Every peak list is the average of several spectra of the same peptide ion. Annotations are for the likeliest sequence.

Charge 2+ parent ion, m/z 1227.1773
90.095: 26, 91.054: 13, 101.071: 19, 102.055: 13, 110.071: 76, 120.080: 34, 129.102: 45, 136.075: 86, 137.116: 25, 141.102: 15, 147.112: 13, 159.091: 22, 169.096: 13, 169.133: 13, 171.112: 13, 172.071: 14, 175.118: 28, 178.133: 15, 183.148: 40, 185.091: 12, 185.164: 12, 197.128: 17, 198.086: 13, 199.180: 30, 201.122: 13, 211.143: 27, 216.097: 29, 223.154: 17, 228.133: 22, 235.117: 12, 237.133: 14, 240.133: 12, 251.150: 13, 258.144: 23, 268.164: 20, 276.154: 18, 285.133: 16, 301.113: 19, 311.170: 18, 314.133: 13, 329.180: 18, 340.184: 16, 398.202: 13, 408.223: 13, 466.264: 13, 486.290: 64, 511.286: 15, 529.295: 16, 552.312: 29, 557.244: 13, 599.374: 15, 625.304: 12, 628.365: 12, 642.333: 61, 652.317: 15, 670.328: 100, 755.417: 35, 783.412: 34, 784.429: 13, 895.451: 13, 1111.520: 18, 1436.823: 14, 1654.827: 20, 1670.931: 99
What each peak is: y6 (784.43), y13 (1436.82), y15 +PH (1670.93), b2 +LG (171.11), b3 +S (258.14), b6 +QFH (670.33), b7 +I (783.41), b3-18 (240.13), b6-18 (652.32), a6 (642.33), a7 (755.42), imm. Q (101.07), imm. H (110.07), imm. F (120.08)
Matches:
* LGSQFHIPHGLANALLIC(cam)NVIR(+10): fairly high
Chemical formula: C104[13C]6H179N29[15N]4O28S
Share of listed intensity explained: 35%
From protein: Bifunctional aldehyde-alcohol dehydrogenase AdhE (adhE, P0A9Q7)
Protein's organism: Escherichia coli

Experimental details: Species of origin: Escherichia coli. Tandem mass spectra were obtained by HCD.